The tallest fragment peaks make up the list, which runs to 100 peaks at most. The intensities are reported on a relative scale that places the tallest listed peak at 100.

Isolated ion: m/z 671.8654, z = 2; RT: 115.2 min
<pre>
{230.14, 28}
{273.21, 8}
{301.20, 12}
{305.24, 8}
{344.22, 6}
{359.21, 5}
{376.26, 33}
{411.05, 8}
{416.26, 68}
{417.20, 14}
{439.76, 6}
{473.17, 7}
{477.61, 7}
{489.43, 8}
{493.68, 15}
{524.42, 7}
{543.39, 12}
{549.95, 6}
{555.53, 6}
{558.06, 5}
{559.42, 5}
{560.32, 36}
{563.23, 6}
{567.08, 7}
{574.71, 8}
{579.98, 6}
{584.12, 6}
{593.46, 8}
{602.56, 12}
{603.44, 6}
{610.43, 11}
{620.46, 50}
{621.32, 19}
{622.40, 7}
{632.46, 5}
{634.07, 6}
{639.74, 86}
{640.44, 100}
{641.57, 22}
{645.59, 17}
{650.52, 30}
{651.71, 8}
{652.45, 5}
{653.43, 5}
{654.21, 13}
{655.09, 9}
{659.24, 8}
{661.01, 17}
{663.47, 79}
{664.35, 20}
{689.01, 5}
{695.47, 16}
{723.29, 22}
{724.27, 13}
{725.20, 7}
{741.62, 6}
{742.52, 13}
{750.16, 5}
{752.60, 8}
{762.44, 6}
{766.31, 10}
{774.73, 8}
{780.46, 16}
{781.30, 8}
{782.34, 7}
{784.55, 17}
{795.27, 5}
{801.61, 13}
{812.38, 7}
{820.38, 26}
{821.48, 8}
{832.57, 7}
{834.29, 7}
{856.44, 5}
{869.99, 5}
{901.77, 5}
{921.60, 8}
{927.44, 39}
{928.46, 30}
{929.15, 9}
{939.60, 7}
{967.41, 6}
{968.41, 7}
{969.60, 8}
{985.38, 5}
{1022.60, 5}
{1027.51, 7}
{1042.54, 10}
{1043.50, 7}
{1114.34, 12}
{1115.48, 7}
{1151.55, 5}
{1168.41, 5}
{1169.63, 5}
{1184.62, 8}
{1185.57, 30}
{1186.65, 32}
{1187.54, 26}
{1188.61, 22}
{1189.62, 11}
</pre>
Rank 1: [+229.1629]-ADFC[+57.0215]PFK[+229.1629], probability 0.99
Mods: a TMT 6/10/11-plex tag on the N-terminus, carbamidomethylation on C4 and a TMT 6/10/11-plex tag on K7; Molecular formula: C57[13C]8H97N11[15N]2O15S; Calculated mass: 1341.7157 Da; Error: +0.4 ppm; Bonds covered: 6 of 6; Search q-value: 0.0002; Protein: A-kinase anchor protein 13 (AKAP13, Q12802); Residues: 729-735; Observed mass: 1341.716 Da
Fragment ions: 273.21 = a1, 301.20 = b1, 359.21 = y1-NH3, 376.26 = y1, 416.26 = b2, 417.20 = b2 isotope, 563.23 = b3, 620.46 = y3, 621.32 = y3 isotope, 723.29 = b4, 724.27 = b4 isotope, 762.44 = y4-H2O, 780.46 = y4, 781.30 = y4 isotope, 820.38 = b5, 821.48 = b5 isotope, 927.44 = y5, 967.41 = b6, 1042.54 = y6, 1043.50 = y6 isotope

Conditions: The sample derives from Homo sapiens. The enzyme used for digestion was trypsin. Data were collected with CID fragmentation on Orbitrap Fusion. Low-resolution MS/MS; allow 0.5 m/z on fragment masses.